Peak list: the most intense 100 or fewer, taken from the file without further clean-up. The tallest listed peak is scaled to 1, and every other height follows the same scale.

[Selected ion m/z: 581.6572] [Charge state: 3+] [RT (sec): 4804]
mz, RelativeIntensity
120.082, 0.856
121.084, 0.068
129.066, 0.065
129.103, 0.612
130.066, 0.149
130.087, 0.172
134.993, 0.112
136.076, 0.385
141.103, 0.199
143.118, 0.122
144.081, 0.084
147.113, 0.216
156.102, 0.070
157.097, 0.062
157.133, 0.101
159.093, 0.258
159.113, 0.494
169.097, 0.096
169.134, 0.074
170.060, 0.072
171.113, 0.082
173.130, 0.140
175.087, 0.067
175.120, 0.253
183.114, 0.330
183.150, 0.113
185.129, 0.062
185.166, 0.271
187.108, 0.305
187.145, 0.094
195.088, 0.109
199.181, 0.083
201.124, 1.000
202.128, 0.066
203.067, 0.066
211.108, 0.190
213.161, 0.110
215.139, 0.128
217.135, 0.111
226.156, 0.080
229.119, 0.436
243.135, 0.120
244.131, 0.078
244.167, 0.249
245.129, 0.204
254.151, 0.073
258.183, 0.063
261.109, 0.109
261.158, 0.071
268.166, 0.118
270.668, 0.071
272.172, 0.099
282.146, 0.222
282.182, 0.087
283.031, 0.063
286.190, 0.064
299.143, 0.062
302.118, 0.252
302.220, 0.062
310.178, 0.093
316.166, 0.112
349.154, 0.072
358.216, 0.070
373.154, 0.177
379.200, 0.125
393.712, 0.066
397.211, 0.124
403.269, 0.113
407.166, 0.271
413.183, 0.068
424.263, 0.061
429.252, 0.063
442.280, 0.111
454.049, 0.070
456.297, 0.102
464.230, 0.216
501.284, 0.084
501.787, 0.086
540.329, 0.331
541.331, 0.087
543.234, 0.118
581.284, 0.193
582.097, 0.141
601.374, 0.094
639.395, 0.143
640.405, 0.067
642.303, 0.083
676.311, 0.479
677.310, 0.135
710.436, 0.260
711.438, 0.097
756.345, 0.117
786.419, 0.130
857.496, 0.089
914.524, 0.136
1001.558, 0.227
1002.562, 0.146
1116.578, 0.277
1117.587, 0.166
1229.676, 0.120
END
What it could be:
1. EVVSVLDSGFAVHTLR(+14.02) (confidence 0.75)
Observed mass: 1741.950 Da
Assigned peaks: 302.220 (y2 +LR(+14.02)), 403.269 (y3 +T), 540.329 (y4 +H), 270.668 (y4²⁺), 639.395 (y5 +V), 710.436 (y6 +A), 857.496 (y7 +F), 429.252 (y7²⁺), 914.524 (y8 +G), 1001.558 (y9 +S), 501.284 (y9²⁺), 1116.578 (y10 +D), 1229.676 (y11 +L), 229.119 (b2 +EV), 211.108 (b2-H2O), 310.178 (b3-H2O), 397.211 (b4-H2O), 201.124 (a2), 120.082 (imm F), 121.084 (imm F isotope), 202.128 (a2 isotope), 501.787 (y9²⁺ isotope), 541.331 (y4 isotope), 640.405 (y5 isotope), 711.438 (y6 isotope), 1002.562 (y9 isotope), 1117.587 (y10 isotope)

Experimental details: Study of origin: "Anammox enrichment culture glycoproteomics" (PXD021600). The study's record names Candidatus Kuenenia stuttgartensis and Candidatus Brocadia sapporoensis. The sample: material: enrichment culture biomass. Protease used: trypsin. Instrument used: Q Exactive. Fragmentation used: HCD.